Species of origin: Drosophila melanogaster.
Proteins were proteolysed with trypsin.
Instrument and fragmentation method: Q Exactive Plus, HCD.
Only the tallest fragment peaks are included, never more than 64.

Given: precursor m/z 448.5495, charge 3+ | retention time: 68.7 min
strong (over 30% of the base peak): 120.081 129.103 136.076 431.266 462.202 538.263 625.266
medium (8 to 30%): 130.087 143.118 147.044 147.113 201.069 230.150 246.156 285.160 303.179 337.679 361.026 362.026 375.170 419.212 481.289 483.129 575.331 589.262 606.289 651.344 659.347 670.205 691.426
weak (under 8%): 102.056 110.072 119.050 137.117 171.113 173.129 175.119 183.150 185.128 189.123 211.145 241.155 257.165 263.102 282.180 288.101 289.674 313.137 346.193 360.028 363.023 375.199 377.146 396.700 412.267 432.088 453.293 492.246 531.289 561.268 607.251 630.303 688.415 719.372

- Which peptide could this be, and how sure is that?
  TKFDNLYSC[Nethylmaleimide]K
Confidence in the match: 0.99

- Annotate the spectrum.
  147.113 y1 | 375.170 y2 | 462.202 y3 | 625.266 y4 | 313.137 y4 2+ | 230.150 b2 | 492.246 b4 | 606.289 b5 | 719.372 b6 | 129.103 y1-H2O | 130.087 y1-NH3 | 607.251 y4-H2O | 589.262 b5-NH3 | 263.102 internal FD | 377.146 internal FDN | 120.081 imm(F) | 136.076 imm(Y)
Probably co-isolated: RPAGVPLIYEAR [z=3] - 175.119 y1 | 246.156 y2 | 375.199 y3 | 481.289 b5 | 538.263 y4 | 651.344 y5 | 691.426 b7